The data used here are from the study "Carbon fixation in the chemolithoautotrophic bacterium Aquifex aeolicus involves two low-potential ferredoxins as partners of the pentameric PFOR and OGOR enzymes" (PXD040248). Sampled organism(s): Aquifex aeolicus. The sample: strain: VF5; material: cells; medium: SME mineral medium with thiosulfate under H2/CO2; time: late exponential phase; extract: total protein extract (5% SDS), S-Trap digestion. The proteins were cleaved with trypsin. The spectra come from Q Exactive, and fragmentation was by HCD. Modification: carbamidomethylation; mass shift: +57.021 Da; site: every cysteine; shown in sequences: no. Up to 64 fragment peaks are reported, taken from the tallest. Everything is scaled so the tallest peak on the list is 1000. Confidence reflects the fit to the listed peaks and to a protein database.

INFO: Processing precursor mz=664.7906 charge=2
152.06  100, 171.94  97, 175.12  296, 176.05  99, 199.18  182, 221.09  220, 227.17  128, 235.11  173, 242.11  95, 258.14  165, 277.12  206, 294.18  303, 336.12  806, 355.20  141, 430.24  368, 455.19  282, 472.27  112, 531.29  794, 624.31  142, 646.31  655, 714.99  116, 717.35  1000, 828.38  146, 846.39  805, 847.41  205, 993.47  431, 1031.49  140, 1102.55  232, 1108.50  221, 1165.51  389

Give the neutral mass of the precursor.
Taking the proton mass 1.00728 off the m/z and then multiplying by 2 gives 1327.567 Da.

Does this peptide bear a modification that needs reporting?
The answer is no.

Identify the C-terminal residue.
Arginine [R].

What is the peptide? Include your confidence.
1) YGDFEADTPTGR 99%

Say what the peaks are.
175.12 → y1
221.09 → b2
277.12 → int(FE)
336.12 → b3
430.24 → y4
531.29 → y5
646.31 → y6
717.35 → y7
828.38 → y8-H2O
846.39 → y8
993.47 → y9
1108.50 → y10
1165.51 → y11

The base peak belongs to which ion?
m/z 717.35 corresponds to y7, i.e. the last 7 residues (ADTPTGR), charge 1+.

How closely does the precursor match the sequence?
From the calculated m/z, 664.7913, an error of -1.1 ppm follows.

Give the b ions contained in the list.
b2 and b3.

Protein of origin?
Transketolase (tkt, O67642), residues 415 to 426.